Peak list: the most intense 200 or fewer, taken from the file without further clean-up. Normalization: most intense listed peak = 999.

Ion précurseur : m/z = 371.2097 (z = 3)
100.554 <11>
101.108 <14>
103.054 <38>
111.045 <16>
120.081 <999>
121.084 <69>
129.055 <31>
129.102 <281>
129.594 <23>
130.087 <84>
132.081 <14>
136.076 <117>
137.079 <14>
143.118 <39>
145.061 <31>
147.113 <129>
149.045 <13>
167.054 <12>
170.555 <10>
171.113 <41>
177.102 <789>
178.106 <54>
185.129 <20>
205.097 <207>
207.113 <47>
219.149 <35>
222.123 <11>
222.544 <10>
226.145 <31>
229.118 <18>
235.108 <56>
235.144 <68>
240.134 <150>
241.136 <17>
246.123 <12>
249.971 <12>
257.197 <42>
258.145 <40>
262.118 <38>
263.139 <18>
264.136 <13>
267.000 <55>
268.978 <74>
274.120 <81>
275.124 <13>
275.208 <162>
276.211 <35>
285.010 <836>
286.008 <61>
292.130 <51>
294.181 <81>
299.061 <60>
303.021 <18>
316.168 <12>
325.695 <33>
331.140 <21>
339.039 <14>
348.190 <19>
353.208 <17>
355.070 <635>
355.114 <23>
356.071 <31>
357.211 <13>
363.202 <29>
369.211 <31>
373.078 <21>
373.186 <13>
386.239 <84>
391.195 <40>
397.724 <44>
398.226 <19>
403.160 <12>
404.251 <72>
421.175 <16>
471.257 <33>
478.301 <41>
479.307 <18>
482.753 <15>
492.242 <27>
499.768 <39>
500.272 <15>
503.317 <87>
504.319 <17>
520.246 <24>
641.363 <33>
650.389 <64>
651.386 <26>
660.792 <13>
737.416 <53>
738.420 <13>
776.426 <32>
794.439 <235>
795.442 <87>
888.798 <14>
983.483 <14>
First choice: IGFGSFVEKK (near certain, 99%)
Modified residues: none; Molecular formula: C53H82N12O14; Monoisotopic mass: 1110.6073 Da; Error: -0.1 ppm; Share of listed intensity explained: 43%; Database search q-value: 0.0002; Protein: Integrin beta (ITB1, C0HBK5); Location: 193-202; Species: Salmo salar; Residues whose order the peaks leave open: none
Explained peaks: imm(K) at 101.11, imm(F) at 120.08, imm(F) iso1 at 121.08, y1-H2O+ at 129.10, y2-NH3++ at 129.59, y1-NH3+ at 130.09, a2+ at 143.12, y1+ at 147.11, b2+ at 171.11, y2-H2O+ at 257.20, internal GFG at 262.12, internal FGS-H2O at 274.12, internal FGS-H2O iso1 at 275.12, y2+ at 275.21, y2+ iso1 at 276.21, internal FGS at 292.13, y5++ at 325.70, internal VEK at 357.21, y6++ at 369.21, y3-H2O+ at 386.24, internal GSFV at 391.20, y7++ at 397.72, y7++ iso1 at 398.23, y3+ at 404.25, y8++ at 471.26, y9++ at 499.77, y9++ iso1 at 500.27, y4+ at 503.32, y4+ iso1 at 504.32, y5+ at 650.39, y6+ at 737.42, y6+ iso1 at 738.42, y7-H2O+ at 776.43, y7+ at 794.44, y7+ iso1 at 795.44

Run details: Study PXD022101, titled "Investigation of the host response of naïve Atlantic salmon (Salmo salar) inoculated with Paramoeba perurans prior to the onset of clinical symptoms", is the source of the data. The biological source of the sample is Salmo salar. The sample: material: blood serum. Peptides were produced with trypsin as the protease. Peptides were fragmented with HCD and the spectra were recorded on Q Exactive.